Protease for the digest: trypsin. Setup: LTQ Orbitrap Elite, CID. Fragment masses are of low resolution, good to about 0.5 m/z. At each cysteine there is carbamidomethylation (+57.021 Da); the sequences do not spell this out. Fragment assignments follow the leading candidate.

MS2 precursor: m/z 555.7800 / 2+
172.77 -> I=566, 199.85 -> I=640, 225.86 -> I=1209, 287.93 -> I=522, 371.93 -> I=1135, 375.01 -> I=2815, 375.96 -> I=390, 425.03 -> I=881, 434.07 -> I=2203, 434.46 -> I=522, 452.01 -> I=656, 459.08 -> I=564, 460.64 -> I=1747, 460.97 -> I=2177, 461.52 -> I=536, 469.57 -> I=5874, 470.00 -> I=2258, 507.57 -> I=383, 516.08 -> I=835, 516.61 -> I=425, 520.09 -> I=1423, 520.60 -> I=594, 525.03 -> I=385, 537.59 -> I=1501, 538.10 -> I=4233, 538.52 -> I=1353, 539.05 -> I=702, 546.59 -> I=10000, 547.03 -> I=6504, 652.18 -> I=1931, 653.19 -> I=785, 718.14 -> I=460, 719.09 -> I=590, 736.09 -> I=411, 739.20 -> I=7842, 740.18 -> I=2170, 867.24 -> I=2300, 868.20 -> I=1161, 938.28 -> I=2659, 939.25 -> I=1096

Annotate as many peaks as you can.
287.93 is y2 +LR, 375.01 is y3 +S, 538.10 is y4 +Y, 652.18 is y5 +N, 739.20 is y6 +S, 867.24 is y7 +Q, 434.07 is y7++, 938.28 is y8 +A, 469.57 is y8++, 520.60 is y9++ +T, 371.93 is b4, 459.08 is b5 +S, 736.09 is b7 +NY, 425.03 is y7-H2O++, 460.64 is y8-H2O++, 225.86 is b3-H2O, 718.14 is b7-H2O, 719.09 is b7-NH3, 546.59 is parent-H2O++, 375.96 is y3 isotope, 653.19 is y5 isotope, 740.18 is y6 isotope, 868.20 is y7 isotope, 939.25 is y8 isotope

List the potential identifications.
ATAQSNYSLR - 0.99

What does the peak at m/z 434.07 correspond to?
The peak at m/z 434.07 is the ion y7++, which here means the last 7 residues (QSNYSLR), charge 2+.

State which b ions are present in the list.
b4, b5 and b7.